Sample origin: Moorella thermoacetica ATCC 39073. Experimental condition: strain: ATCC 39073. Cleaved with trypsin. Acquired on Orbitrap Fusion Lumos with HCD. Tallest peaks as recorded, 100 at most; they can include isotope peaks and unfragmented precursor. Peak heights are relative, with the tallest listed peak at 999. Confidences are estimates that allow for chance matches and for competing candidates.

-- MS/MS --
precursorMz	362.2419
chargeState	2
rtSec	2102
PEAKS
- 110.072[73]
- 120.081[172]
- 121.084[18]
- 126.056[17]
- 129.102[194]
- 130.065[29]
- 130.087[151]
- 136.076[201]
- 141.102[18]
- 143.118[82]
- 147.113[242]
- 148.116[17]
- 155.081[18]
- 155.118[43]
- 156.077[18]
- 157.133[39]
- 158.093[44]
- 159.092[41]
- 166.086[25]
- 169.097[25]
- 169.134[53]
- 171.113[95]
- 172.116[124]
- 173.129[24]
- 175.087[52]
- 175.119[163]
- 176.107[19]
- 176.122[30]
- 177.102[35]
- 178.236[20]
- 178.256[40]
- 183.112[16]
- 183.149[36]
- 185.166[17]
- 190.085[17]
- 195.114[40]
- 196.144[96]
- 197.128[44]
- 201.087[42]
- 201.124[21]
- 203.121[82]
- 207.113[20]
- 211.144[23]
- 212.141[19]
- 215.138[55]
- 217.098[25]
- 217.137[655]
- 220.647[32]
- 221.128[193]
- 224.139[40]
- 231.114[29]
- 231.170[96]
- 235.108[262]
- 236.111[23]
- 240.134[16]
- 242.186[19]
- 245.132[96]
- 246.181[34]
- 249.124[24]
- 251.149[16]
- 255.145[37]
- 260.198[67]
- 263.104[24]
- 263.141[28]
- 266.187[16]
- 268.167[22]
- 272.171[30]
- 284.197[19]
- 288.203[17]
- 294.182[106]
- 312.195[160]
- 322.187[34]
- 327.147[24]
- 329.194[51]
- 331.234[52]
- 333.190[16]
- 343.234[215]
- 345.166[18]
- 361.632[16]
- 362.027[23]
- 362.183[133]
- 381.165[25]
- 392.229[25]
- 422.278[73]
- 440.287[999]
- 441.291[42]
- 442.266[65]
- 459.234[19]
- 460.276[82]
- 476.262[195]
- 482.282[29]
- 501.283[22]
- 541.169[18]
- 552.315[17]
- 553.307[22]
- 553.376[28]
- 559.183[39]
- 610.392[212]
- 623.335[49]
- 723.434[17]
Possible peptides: {"LGLPPVK": 0.99}
Modifications: none
Formula: C35H62N8O8
Share of listed intensity explained: 35%
Cleavages seen: 6 of 6
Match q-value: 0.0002
Peak labels: 440.287: y4; 147.113: y1; 343.234: y3; 610.392: y6; 129.102: y1-H2O; 130.087: y1-NH3; 294.182: int PPV; 171.113: b2; 143.118: a2; 422.278: y4-H2O; 441.291: y4 M+1; 246.181: y2; 220.647: y4^2; 553.376: y5; 268.167: int GLP; 284.197: b3; 148.116: y1 M+1; 266.187: b3-H2O